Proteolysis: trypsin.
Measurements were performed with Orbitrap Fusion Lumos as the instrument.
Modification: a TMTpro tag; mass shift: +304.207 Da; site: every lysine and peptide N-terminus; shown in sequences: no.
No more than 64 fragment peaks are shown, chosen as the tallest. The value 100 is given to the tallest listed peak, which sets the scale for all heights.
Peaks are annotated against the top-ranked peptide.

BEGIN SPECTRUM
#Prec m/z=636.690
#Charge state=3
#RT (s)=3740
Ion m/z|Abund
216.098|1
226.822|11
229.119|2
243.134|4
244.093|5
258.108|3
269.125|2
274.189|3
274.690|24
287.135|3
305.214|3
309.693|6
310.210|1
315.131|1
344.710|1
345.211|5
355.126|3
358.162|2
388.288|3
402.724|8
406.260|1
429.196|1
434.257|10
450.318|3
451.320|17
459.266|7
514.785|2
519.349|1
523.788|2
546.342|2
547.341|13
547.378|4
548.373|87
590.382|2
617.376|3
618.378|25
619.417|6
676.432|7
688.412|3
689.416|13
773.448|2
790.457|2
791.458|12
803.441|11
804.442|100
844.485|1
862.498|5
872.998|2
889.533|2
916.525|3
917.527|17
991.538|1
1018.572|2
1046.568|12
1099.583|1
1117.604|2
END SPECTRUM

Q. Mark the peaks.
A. y1 451.320 | y2 548.373 | y2++ 274.690 | y3 619.417 | y3++ 310.210 | y4 676.432 | y5 791.458 | y6 862.498 | y7 991.538 | b1 434.257 | b2 547.341 | b3 618.378 | b4 689.416 | b5 804.442 | b6 917.527 | b7 1046.568 | b8 1117.604 | a1 406.260 | a2 519.349 | a3 590.382 | a6 889.533 | a7 1018.572 | int. DL 229.119 | int. LE 243.134 | int. AN[Deamidated]G 244.093 | int. AAD 258.108 | int. AN[Deamidated]GA 315.131 | int. DLE 358.162 | int. ADLE 429.196 | cleaved tag 305.214

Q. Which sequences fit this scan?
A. EIAADLEAN[Deamidated]GAPK
Confidence: very strong, 99%
Other candidates: -